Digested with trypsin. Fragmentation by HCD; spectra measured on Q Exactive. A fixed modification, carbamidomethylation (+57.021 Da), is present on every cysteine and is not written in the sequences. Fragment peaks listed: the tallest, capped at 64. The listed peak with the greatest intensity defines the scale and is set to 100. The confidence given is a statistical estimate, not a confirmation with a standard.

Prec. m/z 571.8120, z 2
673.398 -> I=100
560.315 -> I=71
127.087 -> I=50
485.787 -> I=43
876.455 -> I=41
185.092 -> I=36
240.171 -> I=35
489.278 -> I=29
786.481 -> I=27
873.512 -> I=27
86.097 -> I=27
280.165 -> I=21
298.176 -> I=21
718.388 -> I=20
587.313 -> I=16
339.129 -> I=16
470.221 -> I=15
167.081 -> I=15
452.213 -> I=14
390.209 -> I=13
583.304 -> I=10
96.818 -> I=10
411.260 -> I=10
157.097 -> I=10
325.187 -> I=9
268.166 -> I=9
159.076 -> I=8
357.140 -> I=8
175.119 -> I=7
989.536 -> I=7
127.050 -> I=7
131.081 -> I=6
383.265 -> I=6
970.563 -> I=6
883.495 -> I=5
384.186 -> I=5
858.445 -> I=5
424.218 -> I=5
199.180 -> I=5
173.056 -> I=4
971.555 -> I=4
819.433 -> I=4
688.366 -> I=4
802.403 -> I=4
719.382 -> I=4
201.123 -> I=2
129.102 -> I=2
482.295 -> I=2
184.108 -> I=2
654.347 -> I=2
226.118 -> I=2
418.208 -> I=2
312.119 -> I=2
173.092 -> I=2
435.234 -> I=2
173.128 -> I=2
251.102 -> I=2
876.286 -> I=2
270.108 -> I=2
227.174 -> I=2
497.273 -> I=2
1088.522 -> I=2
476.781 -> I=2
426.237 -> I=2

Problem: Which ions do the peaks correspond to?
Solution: 175.119 (y(1)), 390.209 (y(3)), 489.278 (y(4)), 560.315 (y(5)), 673.398 (y(6)), 786.481 (y(7)), 873.512 (y(8)), 970.563 (y(9)), 485.787 (y(9)++), 173.056 (b(2)), 270.108 (b(3)), 357.140 (b(4)), 470.221 (b(5)), 583.304 (b(6)), 654.347 (b(7)), 476.781 (y(9)-H2O++), 339.129 (b(4)-H2O), 452.213 (b(5)-H2O), 157.097 (internal PS-CO), 167.081 (internal PS-H2O), 173.128 (internal SI-CO), 185.092 (internal PS), 199.180 (internal IL-CO), 201.123 (internal SI), 227.174 (internal IL), 280.165 (internal PSI-H2O), 298.176 (internal PSI), 411.260 (internal PSIL), 482.295 (internal PSILA), 86.097 (imm. L/I)

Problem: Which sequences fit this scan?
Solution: GDPSILAVNTR - 0.99

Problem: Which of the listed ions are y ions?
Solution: y1, y3, y4, y5, y6, y7, y8 and y9.